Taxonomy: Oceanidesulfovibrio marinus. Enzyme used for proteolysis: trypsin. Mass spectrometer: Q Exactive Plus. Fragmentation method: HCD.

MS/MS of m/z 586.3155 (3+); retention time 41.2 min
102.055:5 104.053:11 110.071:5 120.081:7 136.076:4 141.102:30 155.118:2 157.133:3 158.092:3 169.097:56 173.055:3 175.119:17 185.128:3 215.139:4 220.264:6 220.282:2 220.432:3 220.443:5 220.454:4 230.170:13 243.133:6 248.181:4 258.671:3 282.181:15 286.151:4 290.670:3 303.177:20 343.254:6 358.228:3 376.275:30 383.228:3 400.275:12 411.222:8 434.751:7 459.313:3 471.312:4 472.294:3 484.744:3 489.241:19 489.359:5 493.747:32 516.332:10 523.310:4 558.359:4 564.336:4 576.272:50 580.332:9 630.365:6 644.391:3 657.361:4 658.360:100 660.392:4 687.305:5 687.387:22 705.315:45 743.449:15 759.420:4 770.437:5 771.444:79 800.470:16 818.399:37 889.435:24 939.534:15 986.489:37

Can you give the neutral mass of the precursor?
The expression (m/z − 1.00728) × 3 evaluates to 1755.925 Da.

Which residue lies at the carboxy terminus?
R, that is, arginine.

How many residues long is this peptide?
14 amino acid residues.

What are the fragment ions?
[(102.06, "imm(E)"), (141.10, "int. PA-CO"), (157.13, "int. AL-CO"), (158.09, "y1-NH3+"), (169.10, "int. PA"), (175.12, "y1+"), (185.13, "int. AL"), (215.14, "int. LE-CO"), (230.17, "cleaved tag"), (243.13, "int. LE"), (282.18, "int. ALP"), (286.15, "y2-NH3+"), (303.18, "y2+"), (343.25, "b1+"), (411.22, "int. PALE"), (472.29, "b2+"), (484.74, "y9-H2O++"), (489.24, "y4+"), (493.75, "y9++"), (576.27, "y5+"), (630.37, "a4+"), (658.36, "b4+"), (687.31, "y6-H2O+"), (705.32, "y6+"), (743.45, "a5+"), (771.44, "b5+"), (818.40, "y7+"), (889.44, "y8+"), (939.53, "b7+"), (986.49, "y9+")]

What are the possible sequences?
  (+229.16)-LEDALPALESGEQR - 99%